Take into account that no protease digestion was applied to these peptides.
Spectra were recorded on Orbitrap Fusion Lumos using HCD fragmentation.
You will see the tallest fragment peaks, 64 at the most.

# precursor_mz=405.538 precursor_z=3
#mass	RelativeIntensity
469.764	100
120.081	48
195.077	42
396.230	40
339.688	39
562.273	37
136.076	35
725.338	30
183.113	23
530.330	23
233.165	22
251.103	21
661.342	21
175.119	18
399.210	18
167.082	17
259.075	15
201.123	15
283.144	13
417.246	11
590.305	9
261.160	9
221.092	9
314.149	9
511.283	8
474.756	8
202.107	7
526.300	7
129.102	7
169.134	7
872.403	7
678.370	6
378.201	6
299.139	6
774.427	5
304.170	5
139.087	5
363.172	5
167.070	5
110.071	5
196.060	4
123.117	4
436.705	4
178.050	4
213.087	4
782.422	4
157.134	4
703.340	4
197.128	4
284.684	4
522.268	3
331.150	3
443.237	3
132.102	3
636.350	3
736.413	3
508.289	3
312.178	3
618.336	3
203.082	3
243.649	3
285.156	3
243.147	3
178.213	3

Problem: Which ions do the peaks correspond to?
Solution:
imm. F 120.081
y1+ 175.119
b2-CH4SO+ 213.087
b2-H2O+ 259.075
y4++ 304.170
y5++ 339.688
y6++ 396.230
y3-NH3+ 443.237
y7++ 469.764
y4-NH3+ 590.305
y5-NH3+ 661.342
y5+ 678.370
y6-NH3+ 774.427

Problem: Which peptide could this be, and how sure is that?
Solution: EM(ox)FLAFRER
Conf.: very strong, 99%

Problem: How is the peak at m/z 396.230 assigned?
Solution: That's y6++ at m/z 396.230, in other words the last 6 residues (LAFRER), charge 2+.

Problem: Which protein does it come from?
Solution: Serum paraoxonase/lactonase 3 (PON3, Q15166), residues 19 to 27.

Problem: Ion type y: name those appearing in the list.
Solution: y1, y4, y5, y6 and y7.